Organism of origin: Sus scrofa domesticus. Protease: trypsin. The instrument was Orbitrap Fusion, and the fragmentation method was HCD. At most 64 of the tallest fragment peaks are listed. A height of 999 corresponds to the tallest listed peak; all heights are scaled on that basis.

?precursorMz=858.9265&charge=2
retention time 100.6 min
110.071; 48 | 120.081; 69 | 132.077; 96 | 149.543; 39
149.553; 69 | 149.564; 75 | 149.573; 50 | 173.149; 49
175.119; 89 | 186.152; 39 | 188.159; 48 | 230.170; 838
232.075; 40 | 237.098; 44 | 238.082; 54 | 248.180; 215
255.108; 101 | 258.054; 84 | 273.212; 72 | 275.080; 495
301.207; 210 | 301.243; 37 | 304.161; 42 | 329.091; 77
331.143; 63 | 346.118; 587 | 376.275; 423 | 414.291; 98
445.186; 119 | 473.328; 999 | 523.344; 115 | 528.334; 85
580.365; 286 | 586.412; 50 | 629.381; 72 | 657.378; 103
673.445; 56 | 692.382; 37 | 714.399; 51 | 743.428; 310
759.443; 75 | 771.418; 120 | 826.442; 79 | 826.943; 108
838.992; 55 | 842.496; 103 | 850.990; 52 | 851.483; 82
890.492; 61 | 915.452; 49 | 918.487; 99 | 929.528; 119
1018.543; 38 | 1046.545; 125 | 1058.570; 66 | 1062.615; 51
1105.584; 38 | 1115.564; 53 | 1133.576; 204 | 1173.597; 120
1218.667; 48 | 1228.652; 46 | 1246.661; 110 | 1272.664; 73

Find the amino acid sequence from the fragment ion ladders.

The precursor ion (m/z 858.9265, charge 2+) has a neutral mass of 1715.838 Da.

y ladder (C-terminus first), start = water + proton (19.018):
y1 376.275: +357.257 = K(+229.16)
y2 523.344: +147.069 = F
y3 580.365: +57.021 = G
y4 743.428: +163.063 = Y
y5 842.496: +99.068 = V
y6 929.528: +87.032 = S
y7 1058.570: +129.042 = E
y8 1173.597: +115.027 = D
y9 1272.664: +99.067 = V
What remains between the final y ion and the whole peptide (MH+)? 444.18 = a stretch of undetermined residues

b series | from N-terminus | start H+ (1.007):
b2 275.080: +274.073 = perhaps C(+57.02) + N (order unknown)
b3 346.118: +71.038 = A
b4 445.186: +99.068 = V

Partial sequence: [274.073 Da]AVVDESVYGFK(tmt).

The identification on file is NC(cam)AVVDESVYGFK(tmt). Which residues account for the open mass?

The gap of 274.073 is NC(cam), calculated 274.074.
The peptide's calculated mass is 1715.839 Da.

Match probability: 0.99
Fragment matches: y1 = 376.275, y2 = 523.344, y3 = 580.365, y4 = 743.428, y5 = 842.496, y6 = 929.528, y7 = 1058.570, y8 = 1173.597, y9 = 1272.664, b2 = 275.080, b3 = 346.118, b4 = 445.186, b2-NH3 = 258.054, b3-NH3 = 329.091, int C(cam)AV = 331.143, immonium F = 120.081, whole tag = 230.170